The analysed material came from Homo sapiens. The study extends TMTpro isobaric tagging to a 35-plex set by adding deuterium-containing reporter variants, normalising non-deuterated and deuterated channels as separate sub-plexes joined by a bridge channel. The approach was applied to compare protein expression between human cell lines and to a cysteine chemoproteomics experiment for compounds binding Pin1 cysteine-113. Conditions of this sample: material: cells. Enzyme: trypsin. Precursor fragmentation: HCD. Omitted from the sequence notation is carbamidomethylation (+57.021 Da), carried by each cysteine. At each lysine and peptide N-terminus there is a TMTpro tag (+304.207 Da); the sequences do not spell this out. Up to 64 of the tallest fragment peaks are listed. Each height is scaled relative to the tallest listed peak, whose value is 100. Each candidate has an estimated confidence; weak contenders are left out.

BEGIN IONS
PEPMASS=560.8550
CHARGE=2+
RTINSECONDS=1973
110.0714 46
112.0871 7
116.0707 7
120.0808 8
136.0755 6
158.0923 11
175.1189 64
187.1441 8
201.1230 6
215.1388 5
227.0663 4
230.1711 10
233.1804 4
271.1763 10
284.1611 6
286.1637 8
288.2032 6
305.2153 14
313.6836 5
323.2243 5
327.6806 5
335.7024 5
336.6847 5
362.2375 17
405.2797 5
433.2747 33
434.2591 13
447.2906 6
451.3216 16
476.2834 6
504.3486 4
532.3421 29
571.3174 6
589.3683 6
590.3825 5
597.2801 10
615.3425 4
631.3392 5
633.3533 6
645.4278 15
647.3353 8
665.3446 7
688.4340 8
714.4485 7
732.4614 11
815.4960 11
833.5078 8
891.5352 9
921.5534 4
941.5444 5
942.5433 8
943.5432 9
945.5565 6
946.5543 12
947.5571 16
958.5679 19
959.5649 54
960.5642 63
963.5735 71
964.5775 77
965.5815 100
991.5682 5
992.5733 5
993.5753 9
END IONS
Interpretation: QVLSTLR
Certainty: 99%
Modifications: only the fixed ones
Calculated mass: 1119.6936 Da
Precursor mass error: +1.6 ppm
Backbone bonds with an ion: 6 of 6
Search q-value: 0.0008
Protein match: Armadillo repeat-containing protein 6 (ARMC6, Q6NXE6)
Residues: 346-352
Organism: Homo sapiens
Explained peaks:
m/z 112.09: imm. R-NH3
m/z 158.09: y1-NH3
m/z 175.12: y1
m/z 271.18: y2-NH3
m/z 288.20: y2
m/z 305.22: tag ion
m/z 405.28: a1
m/z 433.27: b1
m/z 476.28: y4
m/z 504.35: a2
m/z 532.34: b2
m/z 589.37: y5
m/z 645.43: b3
m/z 688.43: y6
m/z 714.45: b4-H2O
m/z 732.46: b4
m/z 815.50: b5-H2O
m/z 833.51: b5